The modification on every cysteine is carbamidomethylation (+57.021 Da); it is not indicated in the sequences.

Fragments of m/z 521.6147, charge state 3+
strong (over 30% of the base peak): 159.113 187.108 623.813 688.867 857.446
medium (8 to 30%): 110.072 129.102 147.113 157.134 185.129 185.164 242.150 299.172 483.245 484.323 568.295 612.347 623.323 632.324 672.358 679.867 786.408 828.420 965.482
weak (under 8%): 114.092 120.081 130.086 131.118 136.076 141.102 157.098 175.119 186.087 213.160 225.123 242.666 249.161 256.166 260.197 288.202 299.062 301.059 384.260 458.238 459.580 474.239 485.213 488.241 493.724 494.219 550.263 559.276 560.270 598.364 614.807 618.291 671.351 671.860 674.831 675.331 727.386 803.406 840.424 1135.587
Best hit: SVIQGIHTDHNTLK
Conf.: 99%
PTMs: none | Precursor error: +0.6 ppm | Backbone bonds with an ion: 8 of 13 | Organism: Homo sapiens | Residues whose order the peaks leave open: S1-V2, G5-I6, T8-D9, H10-T12
Peak annotations:
mz,ion
110.072,immonium H
129.102,y1-H2O
130.086,y1-NH3
147.113,y1
159.113,a2
185.164,int(VI-CO)
186.087,int(QG)
187.108,b2
213.160,int(VI)
242.150,int(IQ)
260.197,y2
299.172,int(IQG)
459.580,y12^3
474.239,y8-H2O^2
483.245,y8^2
568.295,y10^2
612.347,y5
623.323,y11-H2O^2
623.813,y11-NH3^2
632.324,y11^2
679.867,y12-H2O^2
688.867,y12^2
828.420,y7
965.482,y8
1135.587,y10

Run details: The sample was prepared from Homo sapiens. Sample details: run type: fraction series; strain: Hep3B; material: cells; health: hepatocellular carcinoma; method: Q Exactive, data-dependent LC-MS/MS; fraction: fraction 4. Note that fragmentation was by HCD.